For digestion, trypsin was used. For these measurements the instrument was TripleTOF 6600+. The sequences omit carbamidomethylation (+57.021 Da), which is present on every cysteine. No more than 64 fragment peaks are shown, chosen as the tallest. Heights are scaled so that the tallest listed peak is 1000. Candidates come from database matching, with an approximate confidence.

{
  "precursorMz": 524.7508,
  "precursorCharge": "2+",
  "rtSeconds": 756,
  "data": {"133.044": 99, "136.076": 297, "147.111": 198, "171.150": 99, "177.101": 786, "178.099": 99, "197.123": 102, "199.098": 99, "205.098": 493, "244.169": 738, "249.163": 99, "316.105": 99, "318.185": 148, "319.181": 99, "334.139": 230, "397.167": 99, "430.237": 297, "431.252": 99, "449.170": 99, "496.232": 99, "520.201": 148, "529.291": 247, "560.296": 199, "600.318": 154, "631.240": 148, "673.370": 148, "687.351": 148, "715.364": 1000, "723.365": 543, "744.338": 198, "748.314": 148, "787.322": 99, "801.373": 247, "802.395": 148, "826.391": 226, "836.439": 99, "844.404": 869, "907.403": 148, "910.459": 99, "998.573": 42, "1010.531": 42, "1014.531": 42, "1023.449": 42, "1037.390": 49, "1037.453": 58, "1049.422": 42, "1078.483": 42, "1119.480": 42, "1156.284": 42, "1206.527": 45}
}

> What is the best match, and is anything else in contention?
* GFEDAVADPK - 0.99

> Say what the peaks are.
y1	147.111
a2	177.101
b2	205.098
y2	244.169
b3	334.139
y4	430.237
b4	449.170
y9++	496.232
b5	520.201
y5	529.291
y7	715.364
b8-H2O	787.322
y8-H2O	826.391
y8	844.404

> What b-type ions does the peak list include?
b2, b3, b4 and b5.

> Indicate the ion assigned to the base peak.
The peak at m/z 715.364 is assigned to y7, which represents the last 7 residues (DAVADPK), charge 1+.